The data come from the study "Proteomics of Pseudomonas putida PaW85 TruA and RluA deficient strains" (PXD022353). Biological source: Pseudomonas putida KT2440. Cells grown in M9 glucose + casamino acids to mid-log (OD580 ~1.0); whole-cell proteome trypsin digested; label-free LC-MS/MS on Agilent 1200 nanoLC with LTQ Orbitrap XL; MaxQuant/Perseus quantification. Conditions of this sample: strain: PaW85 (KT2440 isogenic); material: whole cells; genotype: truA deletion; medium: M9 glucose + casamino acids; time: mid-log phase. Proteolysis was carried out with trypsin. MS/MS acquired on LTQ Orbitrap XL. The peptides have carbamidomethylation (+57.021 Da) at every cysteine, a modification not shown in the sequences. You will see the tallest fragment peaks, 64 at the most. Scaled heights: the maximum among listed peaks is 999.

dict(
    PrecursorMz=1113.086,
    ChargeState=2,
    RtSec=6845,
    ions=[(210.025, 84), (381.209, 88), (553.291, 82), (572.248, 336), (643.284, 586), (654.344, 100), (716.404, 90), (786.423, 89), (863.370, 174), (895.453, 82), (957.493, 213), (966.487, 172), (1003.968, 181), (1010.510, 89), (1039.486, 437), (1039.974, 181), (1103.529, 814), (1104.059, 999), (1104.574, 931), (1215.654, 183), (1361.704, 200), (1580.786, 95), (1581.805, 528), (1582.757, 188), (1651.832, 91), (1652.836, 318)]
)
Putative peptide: VAGGRPVHGVGIDENITTASFK
Probability correct: 60%
Other candidates: none in contention
Annotation:
381.209	y3
553.291	y5
654.344	y6
786.423	b16++
957.493	b20-H2O++
966.487	b20++
1010.510	y9
1104.059	p-H2O++
1104.574	p-NH3++
1215.654	b13
Probable co-eluting peptide: GTEFHAGYGVGMGKDHTLFAK [z=2] - b6 643.284, y6 716.404, b8 863.370, y15 1580.786